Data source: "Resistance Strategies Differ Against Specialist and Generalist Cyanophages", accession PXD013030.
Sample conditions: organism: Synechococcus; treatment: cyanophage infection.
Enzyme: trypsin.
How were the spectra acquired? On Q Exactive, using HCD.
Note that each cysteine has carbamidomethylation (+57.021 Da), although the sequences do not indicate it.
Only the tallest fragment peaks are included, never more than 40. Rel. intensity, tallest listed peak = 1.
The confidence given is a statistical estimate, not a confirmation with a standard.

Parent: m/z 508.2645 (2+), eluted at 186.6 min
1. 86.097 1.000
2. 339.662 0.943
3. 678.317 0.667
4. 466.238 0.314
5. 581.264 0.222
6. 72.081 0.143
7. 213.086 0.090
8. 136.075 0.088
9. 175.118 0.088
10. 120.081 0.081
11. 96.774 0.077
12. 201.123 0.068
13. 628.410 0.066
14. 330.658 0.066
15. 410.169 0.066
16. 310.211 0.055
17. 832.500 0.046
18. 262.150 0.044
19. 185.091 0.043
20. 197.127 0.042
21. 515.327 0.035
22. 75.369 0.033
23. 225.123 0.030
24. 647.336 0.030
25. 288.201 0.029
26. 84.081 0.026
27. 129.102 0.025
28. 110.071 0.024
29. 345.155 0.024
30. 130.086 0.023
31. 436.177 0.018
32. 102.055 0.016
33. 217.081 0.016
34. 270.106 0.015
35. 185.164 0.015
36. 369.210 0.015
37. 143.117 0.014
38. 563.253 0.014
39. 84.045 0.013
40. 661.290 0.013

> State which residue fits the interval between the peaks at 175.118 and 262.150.
The step is 87.032; serine (S) has residue mass 87.032 and matches it.

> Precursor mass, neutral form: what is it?
Take the m/z, subtract 1.00728, multiply what remains by 2, and you get 1014.514 Da.

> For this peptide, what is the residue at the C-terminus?
It is arginine (R).

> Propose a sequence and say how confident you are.
(pyro)-QLIPDGFSR (very high, 99%)

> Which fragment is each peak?
84.045 a1; 86.097 Imm-L/I; 120.081 Imm-F; 175.118 y1; 185.091 int. PD-CO; 197.127 a2; 213.086 int. PD; 225.123 b2; 262.150 y2; 270.106 int. PDG; 310.211 a3; 330.658 y6-H2O^2; 339.662 y6^2; 466.238 y4; 563.253 y5-H2O; 581.264 y5; 661.290 y6-NH3; 678.317 y6